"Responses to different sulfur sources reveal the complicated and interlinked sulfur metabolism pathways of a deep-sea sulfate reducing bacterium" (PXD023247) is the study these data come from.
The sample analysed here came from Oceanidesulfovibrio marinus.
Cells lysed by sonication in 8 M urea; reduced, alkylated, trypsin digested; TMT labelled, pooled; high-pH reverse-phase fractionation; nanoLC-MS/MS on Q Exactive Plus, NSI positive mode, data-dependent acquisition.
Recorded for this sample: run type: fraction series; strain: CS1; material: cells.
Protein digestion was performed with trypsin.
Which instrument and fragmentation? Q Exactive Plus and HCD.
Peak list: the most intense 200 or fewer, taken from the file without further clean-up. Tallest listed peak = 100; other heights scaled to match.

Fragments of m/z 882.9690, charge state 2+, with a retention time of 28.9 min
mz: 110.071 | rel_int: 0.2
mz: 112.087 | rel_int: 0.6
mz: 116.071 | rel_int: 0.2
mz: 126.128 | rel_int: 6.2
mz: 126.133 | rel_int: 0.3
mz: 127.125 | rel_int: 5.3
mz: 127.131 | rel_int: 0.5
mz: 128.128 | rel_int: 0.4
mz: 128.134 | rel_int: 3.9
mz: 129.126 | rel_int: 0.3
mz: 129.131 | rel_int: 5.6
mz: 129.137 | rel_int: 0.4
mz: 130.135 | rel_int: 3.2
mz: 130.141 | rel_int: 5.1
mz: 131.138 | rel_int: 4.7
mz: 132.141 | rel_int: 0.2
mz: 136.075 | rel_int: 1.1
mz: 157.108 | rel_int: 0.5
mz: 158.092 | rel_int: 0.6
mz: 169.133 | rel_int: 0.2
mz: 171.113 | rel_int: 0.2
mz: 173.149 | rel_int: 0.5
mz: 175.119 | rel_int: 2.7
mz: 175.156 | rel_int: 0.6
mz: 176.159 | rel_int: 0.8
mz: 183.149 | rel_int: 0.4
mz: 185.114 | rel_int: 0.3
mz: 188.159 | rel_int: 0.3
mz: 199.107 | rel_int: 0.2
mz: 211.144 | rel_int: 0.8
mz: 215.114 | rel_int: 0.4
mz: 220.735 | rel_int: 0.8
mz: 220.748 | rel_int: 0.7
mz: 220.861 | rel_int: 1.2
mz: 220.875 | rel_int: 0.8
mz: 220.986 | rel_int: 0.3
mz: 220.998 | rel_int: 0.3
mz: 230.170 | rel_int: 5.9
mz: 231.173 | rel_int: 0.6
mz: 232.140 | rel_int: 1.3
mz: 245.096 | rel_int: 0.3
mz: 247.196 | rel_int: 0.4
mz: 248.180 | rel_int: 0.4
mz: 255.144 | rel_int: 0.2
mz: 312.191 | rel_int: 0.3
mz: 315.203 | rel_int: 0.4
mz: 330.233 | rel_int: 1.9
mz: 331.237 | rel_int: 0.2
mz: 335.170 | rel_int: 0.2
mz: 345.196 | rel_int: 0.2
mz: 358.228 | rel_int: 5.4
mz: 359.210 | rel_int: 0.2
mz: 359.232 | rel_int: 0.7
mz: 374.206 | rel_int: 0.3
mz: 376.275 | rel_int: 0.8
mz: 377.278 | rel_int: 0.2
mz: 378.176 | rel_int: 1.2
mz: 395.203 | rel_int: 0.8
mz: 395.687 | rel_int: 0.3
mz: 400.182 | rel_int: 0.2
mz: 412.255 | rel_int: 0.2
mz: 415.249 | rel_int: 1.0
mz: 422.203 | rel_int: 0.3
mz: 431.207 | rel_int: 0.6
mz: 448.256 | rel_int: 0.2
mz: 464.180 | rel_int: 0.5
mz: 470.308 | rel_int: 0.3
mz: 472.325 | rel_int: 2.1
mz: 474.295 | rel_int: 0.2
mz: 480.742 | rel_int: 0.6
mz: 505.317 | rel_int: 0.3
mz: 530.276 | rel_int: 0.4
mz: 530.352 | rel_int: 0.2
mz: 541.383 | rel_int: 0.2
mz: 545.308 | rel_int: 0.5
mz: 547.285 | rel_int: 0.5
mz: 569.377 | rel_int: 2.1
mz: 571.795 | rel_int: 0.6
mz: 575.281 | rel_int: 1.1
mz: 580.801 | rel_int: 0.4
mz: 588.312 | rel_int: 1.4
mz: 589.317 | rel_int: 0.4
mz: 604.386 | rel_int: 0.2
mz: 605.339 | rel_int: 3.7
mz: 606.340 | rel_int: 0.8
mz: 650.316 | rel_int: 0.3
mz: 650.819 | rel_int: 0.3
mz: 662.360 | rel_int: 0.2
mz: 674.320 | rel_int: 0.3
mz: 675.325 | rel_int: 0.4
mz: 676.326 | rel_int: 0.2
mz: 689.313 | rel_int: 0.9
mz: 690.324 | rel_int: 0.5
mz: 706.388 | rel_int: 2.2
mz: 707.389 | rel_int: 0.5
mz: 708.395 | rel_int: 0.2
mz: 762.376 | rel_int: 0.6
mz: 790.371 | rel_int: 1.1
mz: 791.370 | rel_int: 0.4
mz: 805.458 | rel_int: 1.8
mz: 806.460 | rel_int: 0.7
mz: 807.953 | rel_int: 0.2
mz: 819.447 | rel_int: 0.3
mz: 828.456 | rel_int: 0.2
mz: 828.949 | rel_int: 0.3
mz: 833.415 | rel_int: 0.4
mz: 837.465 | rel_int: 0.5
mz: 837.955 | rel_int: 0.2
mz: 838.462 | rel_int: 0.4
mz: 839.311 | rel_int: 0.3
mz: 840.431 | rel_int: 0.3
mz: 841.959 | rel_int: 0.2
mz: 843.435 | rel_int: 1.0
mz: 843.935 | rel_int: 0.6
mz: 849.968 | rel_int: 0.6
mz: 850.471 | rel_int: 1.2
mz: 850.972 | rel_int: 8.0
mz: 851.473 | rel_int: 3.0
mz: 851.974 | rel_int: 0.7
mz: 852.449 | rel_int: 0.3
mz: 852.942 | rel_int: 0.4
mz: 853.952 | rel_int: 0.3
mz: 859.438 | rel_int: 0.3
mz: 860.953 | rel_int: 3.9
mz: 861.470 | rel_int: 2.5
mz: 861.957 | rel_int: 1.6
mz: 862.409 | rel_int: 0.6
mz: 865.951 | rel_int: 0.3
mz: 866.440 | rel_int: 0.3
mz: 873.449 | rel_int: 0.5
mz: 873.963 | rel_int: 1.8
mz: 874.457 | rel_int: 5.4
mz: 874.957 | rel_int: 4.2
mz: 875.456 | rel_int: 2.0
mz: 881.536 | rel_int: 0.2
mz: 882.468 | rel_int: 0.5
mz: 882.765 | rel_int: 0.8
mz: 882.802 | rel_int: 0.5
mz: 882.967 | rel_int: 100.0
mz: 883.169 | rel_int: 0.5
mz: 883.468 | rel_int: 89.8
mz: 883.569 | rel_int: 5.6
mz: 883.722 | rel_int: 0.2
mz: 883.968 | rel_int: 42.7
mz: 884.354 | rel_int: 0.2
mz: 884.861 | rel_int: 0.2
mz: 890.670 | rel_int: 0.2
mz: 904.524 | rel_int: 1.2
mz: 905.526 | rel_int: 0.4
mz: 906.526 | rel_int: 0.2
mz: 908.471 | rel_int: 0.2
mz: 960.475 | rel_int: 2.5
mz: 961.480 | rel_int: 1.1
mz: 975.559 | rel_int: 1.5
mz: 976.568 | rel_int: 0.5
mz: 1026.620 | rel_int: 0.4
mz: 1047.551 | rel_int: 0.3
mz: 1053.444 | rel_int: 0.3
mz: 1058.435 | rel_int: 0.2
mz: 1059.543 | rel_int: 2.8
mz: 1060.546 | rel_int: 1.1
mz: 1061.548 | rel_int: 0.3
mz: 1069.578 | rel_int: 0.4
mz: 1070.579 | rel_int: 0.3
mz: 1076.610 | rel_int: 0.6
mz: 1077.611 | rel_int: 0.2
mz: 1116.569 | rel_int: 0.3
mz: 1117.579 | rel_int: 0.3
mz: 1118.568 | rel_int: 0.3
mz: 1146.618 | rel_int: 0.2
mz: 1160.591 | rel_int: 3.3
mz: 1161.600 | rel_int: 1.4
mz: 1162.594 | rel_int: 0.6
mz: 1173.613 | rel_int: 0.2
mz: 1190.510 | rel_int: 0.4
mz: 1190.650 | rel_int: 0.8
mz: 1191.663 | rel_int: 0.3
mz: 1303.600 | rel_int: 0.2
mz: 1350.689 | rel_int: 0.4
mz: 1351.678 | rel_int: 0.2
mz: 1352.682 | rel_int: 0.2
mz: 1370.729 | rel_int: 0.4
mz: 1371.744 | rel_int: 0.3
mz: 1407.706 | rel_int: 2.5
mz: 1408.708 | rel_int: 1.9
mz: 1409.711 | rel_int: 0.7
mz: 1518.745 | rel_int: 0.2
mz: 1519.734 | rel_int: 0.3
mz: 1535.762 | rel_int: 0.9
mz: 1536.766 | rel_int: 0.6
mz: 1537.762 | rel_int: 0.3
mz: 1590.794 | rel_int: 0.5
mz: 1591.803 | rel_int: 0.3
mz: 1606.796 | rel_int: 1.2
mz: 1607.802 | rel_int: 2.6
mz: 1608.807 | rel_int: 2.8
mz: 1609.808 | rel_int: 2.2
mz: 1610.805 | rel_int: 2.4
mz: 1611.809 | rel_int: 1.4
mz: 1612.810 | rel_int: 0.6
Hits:
  [TMT6plex]-QGC[Carbamidomethyl]NTAVVTPLYGR: 0.99
Elemental formula: C73[13C]4H126N21[15N]O23S | Monoisotopic mass: 1763.9191 Da | Intensity explained: 81% | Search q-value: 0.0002 | Protein match: Glycogen synthase (glgA, A0ABX6NBJ3) | Position in protein: 37-50
Fragment assignments:
| m/z | ion |
|---|---|
| 112.087 | immonium R-NH3 |
| 126.128 | reporter |
| 126.133 | reporter |
| 127.125 | reporter |
| 127.131 | reporter |
| 128.128 | reporter |
| 128.134 | reporter |
| 129.126 | reporter |
| 129.131 | reporter |
| 129.137 | reporter |
| 130.135 | reporter |
| 130.141 | reporter |
| 131.138 | reporter |
| 132.141 | reporter iso1 |
| 136.075 | immonium Y |
| 157.108 | y1-H2O |
| 158.092 | y1-NH3 |
| 171.113 | int. AV |
| 175.119 | y1 |
| 183.149 | int. PL-CO |
| 199.107 | int. TP |
| 211.144 | int. PL |
| 215.114 | y2-NH3 |
| 230.170 | tag ion |
| 231.173 | tag ion iso1 |
| 232.140 | y2 |
| 312.191 | int. TPL |
| 330.233 | a1 |
| 331.237 | a1 iso1 |
| 358.228 | b1 |
| 359.232 | b1 iso1 |
| 374.206 | int. PLY |
| 378.176 | y3-NH3 |
| 395.203 | y3 |
| 415.249 | b2 |
| 547.285 | a3 |
| 575.281 | b3 |
| 588.312 | y5-NH3 |
| 589.317 | y5-NH3 iso1 |
| 605.339 | y5 |
| 606.340 | y5 iso1 |
| 706.388 | y6 |
| 707.389 | y6 iso1 |
| 708.395 | y6 iso2 |
| 762.376 | a5 |
| 790.371 | b5 |
| 791.370 | b5 iso1 |
| 805.458 | y7 |
| 806.460 | y7 iso1 |
| 873.963 | precursor-H2O++ |
| 874.457 | precursor-NH3++ |
| 874.957 | precursor-NH3++ iso1 |
| 875.456 | precursor-NH3++ iso2 |
| 882.967 | precursor++ |
| 883.468 | precursor++ iso1 |
| 883.968 | precursor++ iso2 |
| 904.524 | y8 |
| 905.526 | y8 iso1 |
| 906.526 | y8 iso2 |
| 960.475 | b7 |
| 961.480 | b7 iso1 |
| 975.559 | y9 |
| 976.568 | y9 iso1 |
| 1059.543 | b8 |
| 1060.546 | b8 iso1 |
| 1061.548 | b8 iso2 |
| 1076.610 | y10 |
| 1077.611 | y10 iso1 |
| 1160.591 | b9 |
| 1161.600 | b9 iso1 |
| 1162.594 | b9 iso2 |
| 1190.650 | y11 |
| 1191.663 | y11 iso1 |
| 1350.689 | y12 |
| 1370.729 | b11 |
| 1371.744 | b11 iso1 |
| 1407.706 | y13 |
| 1408.708 | y13 iso1 |
| 1409.711 | y13 iso2 |